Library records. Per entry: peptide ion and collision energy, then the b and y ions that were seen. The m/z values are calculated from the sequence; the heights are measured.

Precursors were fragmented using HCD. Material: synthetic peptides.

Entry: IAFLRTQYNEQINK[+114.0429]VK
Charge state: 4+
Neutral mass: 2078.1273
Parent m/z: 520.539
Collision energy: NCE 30
Peak m/z   RA         annotation
147.113    23         y1
185.128    48         b2
246.181    20         y2
332.197    8          b3
358.227    2          y5²⁺
415.748    3          b7²⁺
488.319    34         y3
497.279    3          b8²⁺
554.301    8          b9²⁺
601.382    5          b5
602.362    100        y4
618.822    14         b10²⁺
625.330    1          y9²⁺
682.852    1          b11²⁺
702.430    2          b6
715.446    45         y5
817.934    3          y12²⁺
830.488    12         b7
843.505    10         y6
874.476    4          y13²⁺
972.547    6          y7
993.552    9          b8
$$$$

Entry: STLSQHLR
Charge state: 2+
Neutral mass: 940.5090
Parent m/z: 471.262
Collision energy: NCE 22
Peak m/z   RA         annotation
175.119    20         y1
189.087    42         b2
288.203    18         y2
302.171    7          b3
320.680    14         y5²⁺
377.222    100        y6²⁺
389.203    9          b4
425.262    28         y3
427.746    28         y7²⁺
517.262    3          b5
553.320    25         y4
640.353    97         y5
654.321    12         b6
753.437    65         y6
767.405    13         b7
$$$$

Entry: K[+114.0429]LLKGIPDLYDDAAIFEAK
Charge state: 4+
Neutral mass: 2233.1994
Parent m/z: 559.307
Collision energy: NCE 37
Peak m/z   RA         annotation
147.113    18         y1
218.150    57         y2
247.634    3          y4²⁺
299.208    3          b4²⁺
304.176    5          y5²⁺
327.719    2          b5²⁺
347.193    19         y3
356.229    5          b2
469.313    4          b3
490.240    2          y9²⁺
490.300    1          b8²⁺
494.261    100        y4
543.294    5          b14³⁺
546.842    11         b9²⁺
597.408    15         b4
607.345    54         y5
628.374    4          b10²⁺
654.430    16         b5
678.382    33         y6
685.888    2          b11²⁺
734.354    2          y13²⁺
743.401    3          b12²⁺
767.514    48         b6
864.446    5          y8
979.594    8          b8
1092.678   17         b9
1142.536   5          y10
1255.620   3          y11
1370.647   3          y12
$$$$

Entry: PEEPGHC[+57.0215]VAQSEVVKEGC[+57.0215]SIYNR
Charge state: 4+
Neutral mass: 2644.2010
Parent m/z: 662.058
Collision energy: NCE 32
Peak m/z   RA         annotation
175.119    15         y1
227.103    72         b2
289.162    7          y2
324.143    17         b6²⁺
356.145    57         b3
404.158    87         b7²⁺
452.225    26         y3
453.692    37         b8²⁺
489.211    26         b9²⁺
510.219    13         b5
553.240    20         b10²⁺
563.769    41         y9²⁺
565.309    11         y4
596.756    11         b11²⁺
613.303    30         y10²⁺
647.278    33         b6
652.341    20         y5
661.278    26         b12²⁺
712.670    13         y18³⁺
727.359    20         y12²⁺
760.346    7          b14²⁺
764.028    63         y20³⁺
770.875    54         y13²⁺
812.372    13         y6
834.904    24         y14²⁺
850.057    17         y22³⁺
869.393    76         y7
870.423    100        y15²⁺
906.377    13         b8
919.957    22         y16²⁺
977.415    17         b9
998.436    89         y8
999.972    20         y17²⁺
1126.531   46         y9
1225.599   24         y10
1540.742   7          y13
$$$$

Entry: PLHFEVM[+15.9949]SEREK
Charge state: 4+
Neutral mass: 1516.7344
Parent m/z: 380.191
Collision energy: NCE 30
Peak m/z   RA         annotation
147.113    16         y1
174.605    18         b3²⁺
216.632    2          y3²⁺
248.139    6          b4²⁺
276.155    1          y2
281.153    5          y4²⁺
312.661    48         b5²⁺
324.669    18         y5²⁺
348.203    100        b3
362.195    15         b6²⁺
398.187    19         y6²⁺
432.257    21         y3
436.540    25         y10³⁺
447.721    26         y7²⁺
474.234    11         y11³⁺
495.271    11         b4
512.242    9          y8²⁺
561.299    18         y4
585.777    18         y9²⁺
624.314    42         b5
648.331    76         y5
654.306    4          y10²⁺
723.382    9          b6
795.367    18         y6
894.435    6          y7
1023.478   2          y8
$$$$

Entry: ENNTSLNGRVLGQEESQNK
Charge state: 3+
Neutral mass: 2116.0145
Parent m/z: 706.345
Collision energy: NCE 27
Peak m/z   RA         annotation
147.113    3          y1
244.093    11         b2
261.156    9          y2
358.136    5          b3
431.699    2          y7²⁺
459.183    3          b4
460.209    2          y8²⁺
476.246    11         y4
516.751    2          y9²⁺
605.289    7          y5
672.847    27         y12²⁺
729.868    69         y13²⁺
734.332    10         y6
786.410    61         y14²⁺
829.926    100        y15²⁺
862.390    5          y7
880.450    43         y16²⁺
919.412    27         y8
937.472    43         y17²⁺
994.493    5          y18²⁺
1032.496   6          y9
1383.698   2          b13
$$$$

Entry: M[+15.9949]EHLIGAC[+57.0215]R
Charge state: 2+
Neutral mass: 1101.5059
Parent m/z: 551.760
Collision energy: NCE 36
Peak m/z   RA         annotation
175.119    24         y1
277.085    5          b2
335.150    3          y2
406.187    5          y3
413.721    37         y7²⁺
414.144    26         b3
463.208    65         y4
478.243    3          y8²⁺
527.228    9          b4
576.292    100        y5
640.312    1          b5
689.376    76         y6
826.435    27         y7
955.478    4          y8
$$$$

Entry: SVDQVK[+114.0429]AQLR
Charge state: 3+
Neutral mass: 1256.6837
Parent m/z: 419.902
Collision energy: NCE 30
Peak m/z   RA         annotation
175.119    26         y1
187.108    31         b2
288.203    15         y2
302.135    6          b3
365.222    15         y5²⁺
414.756    13         y6²⁺
416.262    29         y3
430.193    7          b4
487.299    100        y4
536.299    8          y8²⁺
729.437    55         y5
828.505    33         y6
$$$$

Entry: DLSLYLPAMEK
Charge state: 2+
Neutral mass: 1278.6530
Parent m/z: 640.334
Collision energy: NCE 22
Peak m/z   RA         annotation
147.113    3          y1
229.118    40         b2
276.155    4          y2
316.150    36         b3
407.196    2          y3
426.220    3          y7²⁺
429.234    14         b4
482.762    2          y8²⁺
526.278    13         y9²⁺
575.286    53         y5
592.298    16         b5
688.370    47         y6
705.382    8          b6
851.433    100        y7
964.517    24         y8
1051.549   48         y9
$$$$

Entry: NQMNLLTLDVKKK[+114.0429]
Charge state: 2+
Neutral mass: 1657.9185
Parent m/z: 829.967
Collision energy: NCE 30
Peak m/z   RA         annotation
243.109    100        b2
261.156    23         y1
374.149    22         b3
389.251    38         y2
488.192    26         b4
517.346    32         y3
601.276    38         b5
616.414    23         y4
708.916    24         y11²⁺
731.441    34         y5
772.945    11         y12²⁺
844.525    32         y6
945.573    95         y7
1058.657   73         y8
1171.741   22         y9
1285.784   48         y10
1416.824   24         y11
$$$$

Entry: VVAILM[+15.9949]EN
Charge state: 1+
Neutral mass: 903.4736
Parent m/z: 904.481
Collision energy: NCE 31
Peak m/z   RA         annotation
199.144    25         b2
262.103    13         y2
270.181    100        b3
383.265    56         b4
409.139    56         y3
496.349    17         b5
522.223    32         y4
635.307    4          y5
643.385    5          b6
772.427    3          b7
$$$$

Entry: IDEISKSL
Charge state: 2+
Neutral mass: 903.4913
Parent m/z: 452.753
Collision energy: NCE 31
Peak m/z   RA         annotation
132.102    20         y1
219.134    43         y2
229.118    94         b2
347.229    46         y3
358.161    58         b3
434.261    73         y4
547.345    32         y5
676.388    51         y6
773.404    16         b7
791.415    100        y7
$$$$